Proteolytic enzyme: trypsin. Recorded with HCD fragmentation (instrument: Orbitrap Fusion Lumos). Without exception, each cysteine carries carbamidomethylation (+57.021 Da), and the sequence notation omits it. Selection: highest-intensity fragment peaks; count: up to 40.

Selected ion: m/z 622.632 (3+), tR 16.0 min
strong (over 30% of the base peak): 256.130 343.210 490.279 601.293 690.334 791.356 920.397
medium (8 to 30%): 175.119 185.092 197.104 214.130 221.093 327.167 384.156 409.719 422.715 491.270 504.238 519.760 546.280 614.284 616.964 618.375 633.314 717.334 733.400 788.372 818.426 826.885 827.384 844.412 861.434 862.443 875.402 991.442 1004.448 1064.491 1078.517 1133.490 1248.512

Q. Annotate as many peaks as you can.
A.
175.119 → y1
343.210 → y3
490.279 → y4
618.375 → y5
733.400 → y6
862.443 → y7
1078.517 → y9
826.885 → y15++
214.130 → b2
717.334 → b7
788.372 → b8
875.402 → b9
1004.448 → b10
1133.490 → b11
1248.512 → b12
197.104 → b2-NH3
827.384 → y15++ isotope

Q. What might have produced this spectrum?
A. GRPGYGEASEEDKFPAR
Match probability: 99%

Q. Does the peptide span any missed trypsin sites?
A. No cut occurred after K13, so the count is 1.

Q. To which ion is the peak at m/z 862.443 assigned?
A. At m/z 862.443: y7, corresponding to the last 7 residues (EDKFPAR), charge 1+.